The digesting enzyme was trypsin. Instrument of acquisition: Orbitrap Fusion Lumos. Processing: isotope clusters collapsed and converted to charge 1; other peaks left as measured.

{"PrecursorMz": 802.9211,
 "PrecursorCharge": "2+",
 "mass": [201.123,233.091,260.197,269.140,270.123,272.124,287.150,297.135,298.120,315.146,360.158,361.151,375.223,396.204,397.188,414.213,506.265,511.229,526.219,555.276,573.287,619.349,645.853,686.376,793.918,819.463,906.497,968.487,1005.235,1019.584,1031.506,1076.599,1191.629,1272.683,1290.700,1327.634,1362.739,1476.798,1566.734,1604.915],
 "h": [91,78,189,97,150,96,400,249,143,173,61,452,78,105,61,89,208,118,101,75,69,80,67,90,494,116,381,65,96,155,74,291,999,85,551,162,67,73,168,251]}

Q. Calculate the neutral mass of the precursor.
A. 1603.828 Da, obtained as 2 × (m/z − 1.00728).

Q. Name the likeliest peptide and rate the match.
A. QWVN(deam)GLSSLIMDLK
How sure: 99%
Runners-up: none close

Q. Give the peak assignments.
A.
ion	m/z
y2	260.197
y3	375.223
y4	506.265
y5	619.349
y7	819.463
y8	906.497
y9	1019.584
y10	1076.599
y11	1191.629
y12	1290.700
y12++	645.853
b2	315.146
b3	414.213
y12-H2O	1272.683
b2-H2O	297.135
b2-NH3	298.120
b3-H2O	396.204
b3-NH3	397.188
b4-H2O	511.229
b9-H2O	968.487
b12-H2O	1327.634
a2	287.150
precursor-H2O++	793.918
int LS	201.123
int VN(deam)G	272.124
int IMD	360.158

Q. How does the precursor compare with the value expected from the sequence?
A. Since the calculated m/z is 802.9213, the error works out to -0.2 ppm.

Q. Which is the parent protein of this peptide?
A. Clustered mitochondria protein 1 (CLU1, Q03690), residues 1194 to 1207.

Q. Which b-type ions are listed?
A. b2 and b3.